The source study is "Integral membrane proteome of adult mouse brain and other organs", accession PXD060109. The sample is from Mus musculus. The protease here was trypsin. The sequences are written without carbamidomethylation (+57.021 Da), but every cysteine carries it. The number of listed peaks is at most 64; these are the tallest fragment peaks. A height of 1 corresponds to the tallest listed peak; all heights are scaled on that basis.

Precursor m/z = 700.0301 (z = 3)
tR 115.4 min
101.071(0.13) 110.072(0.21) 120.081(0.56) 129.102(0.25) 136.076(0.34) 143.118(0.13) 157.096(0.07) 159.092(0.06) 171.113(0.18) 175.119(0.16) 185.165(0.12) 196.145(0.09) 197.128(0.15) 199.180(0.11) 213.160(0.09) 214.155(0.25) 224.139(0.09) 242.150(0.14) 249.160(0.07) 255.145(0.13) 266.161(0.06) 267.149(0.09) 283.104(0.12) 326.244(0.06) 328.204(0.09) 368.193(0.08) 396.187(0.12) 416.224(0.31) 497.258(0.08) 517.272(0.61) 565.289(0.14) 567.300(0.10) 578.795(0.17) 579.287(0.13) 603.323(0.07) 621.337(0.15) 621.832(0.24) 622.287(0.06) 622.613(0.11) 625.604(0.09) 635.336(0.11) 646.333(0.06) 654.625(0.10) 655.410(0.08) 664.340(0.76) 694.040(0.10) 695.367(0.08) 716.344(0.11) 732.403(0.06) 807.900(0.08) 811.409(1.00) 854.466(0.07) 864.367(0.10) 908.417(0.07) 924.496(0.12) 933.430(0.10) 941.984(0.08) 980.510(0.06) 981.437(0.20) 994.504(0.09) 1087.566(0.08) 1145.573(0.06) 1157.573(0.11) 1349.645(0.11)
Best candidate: QLLEHKFDYIFFTGSPR, 0.99
Chemical formula: C100H144N24O26
Calculated mass: 2097.0684 Da
Share of listed intensity explained: 60%
Bond coverage: 10 of 16
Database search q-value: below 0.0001
Measured neutral mass: 2097.068 Da
Peak labels: a1 at 101.07, H immonium at 110.07, F immonium at 120.08, Y immonium at 136.08, y1 at 175.12, a2 at 214.16, b2-H2O at 224.14, b2 at 242.15, y2-NH3 at 255.15, int HK at 266.16, y4 at 416.22, b8-H2O++ at 497.26, y5 at 517.27, b9-H2O++ at 578.80, b9-NH3++ at 579.29, b5-H2O at 603.32, b5 at 621.34, b10-H2O++ at 635.34, y6-H2O at 646.33, y6 at 664.34, b6-NH3 at 732.40, y13++ at 807.90, y7 at 811.41, y8 at 924.50, b8-NH3 at 994.50, y11 at 1349.65